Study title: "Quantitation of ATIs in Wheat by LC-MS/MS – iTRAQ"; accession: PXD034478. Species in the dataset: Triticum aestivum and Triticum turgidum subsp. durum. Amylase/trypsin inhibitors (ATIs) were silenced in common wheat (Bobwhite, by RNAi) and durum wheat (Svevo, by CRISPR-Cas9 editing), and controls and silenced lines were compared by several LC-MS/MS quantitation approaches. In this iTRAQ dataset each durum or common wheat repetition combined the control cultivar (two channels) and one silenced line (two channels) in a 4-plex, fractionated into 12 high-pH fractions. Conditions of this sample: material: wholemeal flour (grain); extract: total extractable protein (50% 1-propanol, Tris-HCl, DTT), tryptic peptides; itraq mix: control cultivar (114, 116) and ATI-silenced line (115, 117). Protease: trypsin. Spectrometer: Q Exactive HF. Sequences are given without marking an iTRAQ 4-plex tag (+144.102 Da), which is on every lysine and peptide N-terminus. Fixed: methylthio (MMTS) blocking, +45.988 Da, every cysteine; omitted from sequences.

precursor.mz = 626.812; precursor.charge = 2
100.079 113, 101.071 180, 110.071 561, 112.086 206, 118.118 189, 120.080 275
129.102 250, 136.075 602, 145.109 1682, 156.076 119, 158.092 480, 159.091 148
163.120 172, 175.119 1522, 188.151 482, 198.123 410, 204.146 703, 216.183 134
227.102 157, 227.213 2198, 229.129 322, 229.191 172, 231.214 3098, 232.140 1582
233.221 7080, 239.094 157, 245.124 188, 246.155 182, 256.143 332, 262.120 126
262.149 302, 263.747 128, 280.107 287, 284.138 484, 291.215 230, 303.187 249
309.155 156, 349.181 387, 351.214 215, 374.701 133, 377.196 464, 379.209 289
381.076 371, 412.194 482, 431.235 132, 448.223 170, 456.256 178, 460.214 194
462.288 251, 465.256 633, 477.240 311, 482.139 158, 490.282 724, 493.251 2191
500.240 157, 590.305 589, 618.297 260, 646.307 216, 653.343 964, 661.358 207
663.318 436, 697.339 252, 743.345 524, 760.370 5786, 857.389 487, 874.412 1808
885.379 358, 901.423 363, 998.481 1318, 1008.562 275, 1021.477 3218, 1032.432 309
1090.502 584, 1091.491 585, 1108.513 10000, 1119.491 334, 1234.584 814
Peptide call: SFNPWQSSR [firm]
Theoretical neutral mass: 1251.6118 Da
Bond coverage: 8 of 8
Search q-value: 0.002
Specificity: one end was not made by the enzyme
Order not shown by the fragments: none
Assigned peaks: 175.119 -> y1 | 262.149 -> y2 | 349.181 -> y3 | 477.240 -> y4 | 663.318 -> y5 | 760.370 -> y6 | 874.412 -> y7 | 1021.477 -> y8 | 232.140 -> b1 | 379.209 -> b2 | 493.251 -> b3 | 590.305 -> b4 | 158.092 -> y1-17 | 245.124 -> y2-17 | 460.214 -> y4-17 | 743.345 -> y6-17 | 857.389 -> y7-17 | 204.146 -> a1 | 351.214 -> a2 | 465.256 -> a3 | 618.297 -> p-17^2 | 412.194 -> int PWQ | 101.071 -> immonium Q | 112.086 -> immonium R-17 | 120.080 -> immonium F | 159.091 -> immonium W | 145.109 -> cleaved tag